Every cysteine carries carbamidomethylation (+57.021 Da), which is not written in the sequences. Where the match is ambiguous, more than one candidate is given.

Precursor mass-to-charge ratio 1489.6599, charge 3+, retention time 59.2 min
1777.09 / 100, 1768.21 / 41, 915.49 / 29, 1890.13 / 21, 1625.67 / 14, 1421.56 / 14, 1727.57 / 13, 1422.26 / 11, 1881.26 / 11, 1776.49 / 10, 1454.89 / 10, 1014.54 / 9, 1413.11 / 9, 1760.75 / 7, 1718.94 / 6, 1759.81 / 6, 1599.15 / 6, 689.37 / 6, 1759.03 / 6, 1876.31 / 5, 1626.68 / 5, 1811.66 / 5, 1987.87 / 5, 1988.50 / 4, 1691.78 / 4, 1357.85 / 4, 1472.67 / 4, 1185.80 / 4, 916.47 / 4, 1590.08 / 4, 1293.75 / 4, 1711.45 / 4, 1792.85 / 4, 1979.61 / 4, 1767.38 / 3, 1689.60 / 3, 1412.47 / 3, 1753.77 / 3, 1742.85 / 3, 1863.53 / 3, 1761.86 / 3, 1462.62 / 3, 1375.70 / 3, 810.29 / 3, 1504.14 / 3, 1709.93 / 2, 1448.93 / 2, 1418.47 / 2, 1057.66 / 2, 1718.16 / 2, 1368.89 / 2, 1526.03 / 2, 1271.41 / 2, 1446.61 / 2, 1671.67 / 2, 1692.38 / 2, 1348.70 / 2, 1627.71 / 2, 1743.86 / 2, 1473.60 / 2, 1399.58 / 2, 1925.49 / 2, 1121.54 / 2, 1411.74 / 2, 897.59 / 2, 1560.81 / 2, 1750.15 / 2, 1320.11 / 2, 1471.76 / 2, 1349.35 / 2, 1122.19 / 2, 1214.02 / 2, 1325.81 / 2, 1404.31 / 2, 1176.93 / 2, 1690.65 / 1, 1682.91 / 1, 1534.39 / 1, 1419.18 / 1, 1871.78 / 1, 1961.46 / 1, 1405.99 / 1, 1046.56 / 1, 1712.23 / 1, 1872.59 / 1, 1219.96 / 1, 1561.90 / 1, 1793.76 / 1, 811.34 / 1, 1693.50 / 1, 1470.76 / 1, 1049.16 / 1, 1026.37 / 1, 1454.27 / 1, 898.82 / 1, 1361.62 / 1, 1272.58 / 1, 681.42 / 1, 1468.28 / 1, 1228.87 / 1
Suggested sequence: ESNSEAVEAEKKEEEAPQQQQSEQQPEQGEAVPEPVEEES
P(correct): 99%
Mass error: -1.4 ppm
Bond coverage: 14 of 39
Protein match: Coatomer subunit beta' (SEC27, P41811)
Protein positions: 850-889
Precursor neutral mass: 4465.958 Da
Labelled peaks: 1777.09 -> b32^2, 1768.21 -> b32-18^2 or b32-17^2, 915.49 -> y8, 1890.13 -> b34^2, 1625.67 -> y15, 1421.56 -> b25^2, 1727.57 -> b31^2, 1881.26 -> b34-18^2 or b34-17^2, 1454.89 -> b39^3, 1014.54 -> y9, 1413.11 -> b25-18^2 or b25-17^2, 1760.75 -> b16, 689.37 -> y6, 1626.68 -> y15 isotope, 1811.66 -> y32^2, 1987.87 -> b36^2, 1691.78 -> b30^2, 1357.85 -> b24^2, 1185.80 -> b21^2, 916.47 -> y8 isotope, 1293.75 -> b23^2, 1711.45 -> y30^2, 1753.77 -> y16, 1742.85 -> b16-18, 1761.86 -> b16 isotope, 1057.66 -> b19^2, 1743.86 -> b16-18 isotope

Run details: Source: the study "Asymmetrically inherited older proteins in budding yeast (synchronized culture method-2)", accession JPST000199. The sample is from Saccharomyces cerevisiae. Recorded for this sample: run type: fraction series; material: daughter cells; time: one synchronized cell cycle from virgin G1 cells; fraction: 1. The digestion used trypsin. The mass spectrometer was LTQ Orbitrap. Fragment tolerance: 0.5 m/z.